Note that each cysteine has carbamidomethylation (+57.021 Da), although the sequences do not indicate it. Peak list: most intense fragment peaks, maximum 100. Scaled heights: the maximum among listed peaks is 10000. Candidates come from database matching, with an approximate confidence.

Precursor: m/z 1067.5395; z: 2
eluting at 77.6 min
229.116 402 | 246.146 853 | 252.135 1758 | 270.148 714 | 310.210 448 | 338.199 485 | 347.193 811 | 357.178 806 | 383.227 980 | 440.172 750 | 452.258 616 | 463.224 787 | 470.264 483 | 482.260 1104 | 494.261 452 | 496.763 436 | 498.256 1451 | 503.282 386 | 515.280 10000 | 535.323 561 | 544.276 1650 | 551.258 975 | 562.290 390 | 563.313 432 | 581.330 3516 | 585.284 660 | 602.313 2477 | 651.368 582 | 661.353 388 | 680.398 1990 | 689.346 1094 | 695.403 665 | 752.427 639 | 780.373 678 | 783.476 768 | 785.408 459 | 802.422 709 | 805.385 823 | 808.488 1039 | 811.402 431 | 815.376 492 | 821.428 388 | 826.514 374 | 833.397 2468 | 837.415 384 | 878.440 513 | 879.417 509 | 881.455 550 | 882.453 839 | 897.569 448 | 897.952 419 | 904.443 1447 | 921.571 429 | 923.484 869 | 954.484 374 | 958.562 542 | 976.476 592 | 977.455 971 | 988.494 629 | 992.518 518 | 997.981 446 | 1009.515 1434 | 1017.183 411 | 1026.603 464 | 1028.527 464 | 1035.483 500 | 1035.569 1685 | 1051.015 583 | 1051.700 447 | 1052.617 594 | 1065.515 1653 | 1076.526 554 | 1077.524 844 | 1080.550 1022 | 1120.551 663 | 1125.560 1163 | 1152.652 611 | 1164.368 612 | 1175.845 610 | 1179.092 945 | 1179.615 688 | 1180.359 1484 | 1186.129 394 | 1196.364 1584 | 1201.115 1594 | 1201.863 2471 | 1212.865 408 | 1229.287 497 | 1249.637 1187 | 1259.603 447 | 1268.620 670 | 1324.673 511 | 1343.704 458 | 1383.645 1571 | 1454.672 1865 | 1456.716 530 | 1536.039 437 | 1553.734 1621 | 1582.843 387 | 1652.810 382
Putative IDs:
1. [Acetyl]-VSGPVVVADGMAGAAMYELVR (highly likely)
Mods: acetylation on the N-terminus
Elemental formula: C93H152N24O29S2
Theoretical neutral mass: 2133.0598 Da
Intensity explained: 21%
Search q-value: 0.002
Protein match: V-type proton ATPase catalytic subunit A (VHA-A, O23654)
Position in protein: 27-47
Taxon: Arabidopsis thaliana
Precursor neutral mass: 2133.064 Da
Order taken from the database: V1-S2, G3-V5, G13-A14, A15-R21
Matched peaks: b2 (229.116), b5 (482.260), b6-H2O (563.313), b6 (581.330), b7 (680.398), y7 (881.455), b10 (923.484), y20-NH3 2+ (988.494), y9 (1009.515), y10 (1080.550), b12 (1125.560), y12 (1268.620), y13 (1383.645), y14 (1454.672), y15 (1553.734), y16 (1652.810)

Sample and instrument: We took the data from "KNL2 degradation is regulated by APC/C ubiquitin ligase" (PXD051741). Source organism: Arabidopsis thaliana. Experimental condition: extract: IgG bead affinity purification, in-gel tryptic digest. Protease for the digest: trypsin. The instrument was maXis.